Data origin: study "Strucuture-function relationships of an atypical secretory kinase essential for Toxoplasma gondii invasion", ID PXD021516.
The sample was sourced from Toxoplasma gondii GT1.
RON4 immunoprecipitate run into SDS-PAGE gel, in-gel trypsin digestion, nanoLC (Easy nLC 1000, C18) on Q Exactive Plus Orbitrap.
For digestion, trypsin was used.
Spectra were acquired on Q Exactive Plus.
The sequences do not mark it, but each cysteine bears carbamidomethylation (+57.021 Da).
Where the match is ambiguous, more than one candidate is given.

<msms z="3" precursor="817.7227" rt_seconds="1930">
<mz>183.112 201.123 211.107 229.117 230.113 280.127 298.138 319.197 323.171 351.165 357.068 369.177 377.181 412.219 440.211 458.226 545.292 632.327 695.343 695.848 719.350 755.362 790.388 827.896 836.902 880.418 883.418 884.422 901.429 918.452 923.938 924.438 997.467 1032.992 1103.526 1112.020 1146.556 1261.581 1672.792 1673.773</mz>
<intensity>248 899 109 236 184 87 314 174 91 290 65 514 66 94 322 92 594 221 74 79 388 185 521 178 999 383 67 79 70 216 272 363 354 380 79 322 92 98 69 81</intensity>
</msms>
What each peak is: 319.197 [y3+]; 545.292 [y5+]; 632.327 [y6+]; 719.350 [y7+]; 790.388 [y8+]; 918.452 [y9+]; 1146.556 [y11+]; 1261.581 [y12+]; 695.343 [y13++]; 1672.792 [y16+]; 836.902 [y16++]; 880.418 [y17++]; 923.938 [y18++]; 997.467 [y19++]; 1032.992 [y20++]; 1112.020 [y22++]; 229.117 [b2+]; 458.226 [b5+]; 901.429 [y9-NH3+]; 827.896 [y16-H2O++]; 1103.526 [y22-NH3++]; 211.107 [b2-H2O+]; 298.138 [b3-H2O+]; 369.177 [b4-H2O+]; 440.211 [b5-H2O+]; 201.123 [a2+]; 230.113 [internal SAA]; 377.181 [internal SAAF]; 412.219 [internal PGEK]; 695.848 [y13++ M+1]; 924.438 [y18++ M+1]
Proposed sequence: EVSAAFSSPGEKDDLQASSPETAK [0.99]
PTMs: none
Formula: C103H163N27O42
Error: +0.6 ppm
Intensity explained: 88%
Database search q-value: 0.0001
Protein's organism: Toxoplasma gondii